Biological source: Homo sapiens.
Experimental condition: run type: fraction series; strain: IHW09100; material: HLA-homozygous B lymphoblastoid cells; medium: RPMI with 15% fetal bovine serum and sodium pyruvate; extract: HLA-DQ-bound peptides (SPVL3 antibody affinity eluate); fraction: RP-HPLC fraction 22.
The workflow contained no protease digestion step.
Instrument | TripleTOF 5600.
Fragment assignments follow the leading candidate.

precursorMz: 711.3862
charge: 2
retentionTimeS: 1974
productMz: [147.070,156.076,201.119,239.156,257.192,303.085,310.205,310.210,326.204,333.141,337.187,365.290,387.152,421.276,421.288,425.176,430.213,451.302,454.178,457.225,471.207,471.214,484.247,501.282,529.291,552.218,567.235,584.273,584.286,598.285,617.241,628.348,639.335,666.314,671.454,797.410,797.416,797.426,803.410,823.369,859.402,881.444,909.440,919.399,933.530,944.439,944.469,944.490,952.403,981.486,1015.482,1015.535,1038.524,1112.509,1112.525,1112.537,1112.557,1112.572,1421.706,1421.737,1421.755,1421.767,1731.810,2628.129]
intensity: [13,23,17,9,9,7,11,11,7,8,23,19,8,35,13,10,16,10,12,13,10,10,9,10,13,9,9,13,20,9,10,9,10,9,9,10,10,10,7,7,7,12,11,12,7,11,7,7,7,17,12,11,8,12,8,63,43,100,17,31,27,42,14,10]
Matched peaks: 156.076 -> y1; 471.207 -> y5; 584.273 -> y6; 797.410 -> y8; 944.469 -> y9; 1015.482 -> y10; 1112.557 -> y11; 310.210 -> b3; 454.178 -> y5-NH3; 567.235 -> y6-NH3; 666.314 -> y7-NH3; 933.530 -> b9-H2O; 1421.755 -> p
Proposed peptide: LPVPAFNVINGGSH, 99%
Formula: C65H100N18O18; Mass error: +8.1 ppm; Intensity explained: 20%; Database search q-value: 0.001